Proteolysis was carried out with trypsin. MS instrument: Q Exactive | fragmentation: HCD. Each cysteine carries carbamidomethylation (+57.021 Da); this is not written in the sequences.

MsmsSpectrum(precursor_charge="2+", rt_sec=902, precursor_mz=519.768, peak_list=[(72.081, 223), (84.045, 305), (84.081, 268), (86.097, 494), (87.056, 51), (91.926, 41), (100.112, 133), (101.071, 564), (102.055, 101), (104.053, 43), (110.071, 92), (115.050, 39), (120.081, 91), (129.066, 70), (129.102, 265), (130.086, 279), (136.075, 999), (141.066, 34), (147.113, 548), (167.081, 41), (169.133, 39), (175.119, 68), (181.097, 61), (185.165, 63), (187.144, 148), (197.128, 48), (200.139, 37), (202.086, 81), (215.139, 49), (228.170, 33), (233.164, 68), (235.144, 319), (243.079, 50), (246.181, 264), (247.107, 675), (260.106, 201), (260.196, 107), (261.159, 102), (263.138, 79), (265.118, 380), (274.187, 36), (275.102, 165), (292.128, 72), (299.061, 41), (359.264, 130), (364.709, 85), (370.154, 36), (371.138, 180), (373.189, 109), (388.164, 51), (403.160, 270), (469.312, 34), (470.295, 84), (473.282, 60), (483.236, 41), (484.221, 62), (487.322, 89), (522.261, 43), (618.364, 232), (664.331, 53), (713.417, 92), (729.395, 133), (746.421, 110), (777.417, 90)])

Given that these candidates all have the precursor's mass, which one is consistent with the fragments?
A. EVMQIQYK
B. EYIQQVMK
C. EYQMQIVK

The answer is EYQMQIVK, option C. The counts of b and y ions that match are 1 for A, 2 for B and 6 for C.

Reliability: 0.99
Peak identities:
ion	m/z
imm(Y)	136.075
imm(Q)	101.071
y1	147.113
imm(L/I)	86.097
a2	265.118
imm(E-H2O)	84.045
y1-NH3	130.086
b3-H2O	403.160
imm(K-NH3)	84.081
y1-H2O	129.102
y2	246.181
y5	618.364
imm(V)	72.081
QM internal	260.106
b2-H2O	275.102
y6-NH3	729.395
y3	359.264
y6	746.421
MQI internal	373.189
a1	102.055
y4	487.322
y4-NH3	470.295
YQ internal	292.128
QMQ internal	388.164
imm(M)	104.053
y4-H2O	469.312
y2-H2O	228.170